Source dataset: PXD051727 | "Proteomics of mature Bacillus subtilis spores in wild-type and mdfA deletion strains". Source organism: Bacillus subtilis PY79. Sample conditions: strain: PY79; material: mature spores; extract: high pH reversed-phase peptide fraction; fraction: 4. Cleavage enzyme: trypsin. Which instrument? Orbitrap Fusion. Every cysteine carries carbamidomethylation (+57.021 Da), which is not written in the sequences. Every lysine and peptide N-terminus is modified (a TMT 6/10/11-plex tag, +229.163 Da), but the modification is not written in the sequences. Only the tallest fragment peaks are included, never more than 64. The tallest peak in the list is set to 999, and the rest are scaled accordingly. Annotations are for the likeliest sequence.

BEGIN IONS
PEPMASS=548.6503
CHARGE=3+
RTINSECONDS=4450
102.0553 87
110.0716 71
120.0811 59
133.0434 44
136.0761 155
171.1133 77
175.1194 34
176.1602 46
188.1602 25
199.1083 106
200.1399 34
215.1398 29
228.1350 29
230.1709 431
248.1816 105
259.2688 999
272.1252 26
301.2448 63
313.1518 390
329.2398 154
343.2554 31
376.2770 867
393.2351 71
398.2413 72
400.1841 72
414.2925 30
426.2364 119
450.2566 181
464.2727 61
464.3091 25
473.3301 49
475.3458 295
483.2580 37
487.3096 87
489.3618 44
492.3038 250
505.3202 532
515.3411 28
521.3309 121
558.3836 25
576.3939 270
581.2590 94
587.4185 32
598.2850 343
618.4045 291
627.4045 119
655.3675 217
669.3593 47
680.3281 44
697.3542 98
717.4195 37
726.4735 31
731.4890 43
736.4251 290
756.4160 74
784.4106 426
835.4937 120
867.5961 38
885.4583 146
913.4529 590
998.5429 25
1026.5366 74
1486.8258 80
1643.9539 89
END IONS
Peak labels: 102.0553 [imm E]; 136.0761 [imm Y]; 230.1709 [whole tag]; 301.2448 [a1]; 329.2398 [b1]; 376.2770 [y1]; 464.3091 [a2]; 487.3096 [y2-H2O]; 492.3038 [b2]; 505.3202 [y2]; 618.4045 [y3]; 655.3675 [b3]; 731.4890 [y4]; 756.4160 [a4]; 784.4106 [b4]; 885.4583 [a5]; 913.4529 [b5]; 998.5429 [a6]; 1026.5366 [b6]
Match: VYYEELLEK
Match probability: 0.99
PTMs: only the fixed ones
Share of listed intensity explained: 47%
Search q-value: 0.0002
Protein match: Glutamate--tRNA ligase (gltX, P22250)
Organism: Bacillus subtilis
Neutral mass: 1642.929 Da
Order not shown by the fragments: none